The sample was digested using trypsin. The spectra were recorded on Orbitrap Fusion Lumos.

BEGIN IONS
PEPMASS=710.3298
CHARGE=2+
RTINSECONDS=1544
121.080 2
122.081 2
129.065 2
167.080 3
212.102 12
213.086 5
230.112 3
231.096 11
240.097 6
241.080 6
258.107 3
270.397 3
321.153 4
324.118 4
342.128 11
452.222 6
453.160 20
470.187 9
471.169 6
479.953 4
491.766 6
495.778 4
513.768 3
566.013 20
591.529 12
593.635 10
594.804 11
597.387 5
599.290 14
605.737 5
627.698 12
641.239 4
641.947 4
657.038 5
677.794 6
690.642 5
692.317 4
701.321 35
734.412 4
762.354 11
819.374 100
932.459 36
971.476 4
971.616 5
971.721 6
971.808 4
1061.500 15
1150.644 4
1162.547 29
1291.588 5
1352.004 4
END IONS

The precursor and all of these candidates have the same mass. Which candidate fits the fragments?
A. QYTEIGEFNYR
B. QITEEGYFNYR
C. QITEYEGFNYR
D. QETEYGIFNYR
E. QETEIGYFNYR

The answer is QETEIGYFNYR, option E. Series b and y, matched ions: 4 for A, 5 for B, 3 for C, 7 for D and 9 for E.

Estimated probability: 0.99
Explained peaks: y(3)+ = 452.22; y(4)+ = 599.29; y(5)+ = 762.35; y(6)+ = 819.37; y(7)+ = 932.46; y(8)+ = 1061.50; y(9)+ = 1162.55; y(10)+ = 1291.59; b(2)+ = 258.11; y(2)-NH3+ = 321.15; b(2)-H2O+ = 240.10; b(2)-NH3+ = 241.08; b(3)-NH3+ = 342.13; b(4)-H2O+ = 470.19; b(4)-NH3+ = 471.17; a(2)+ = 230.11; precursor-H2O++ = 701.32; int. ET-H2O = 213.09; int. ET = 231.10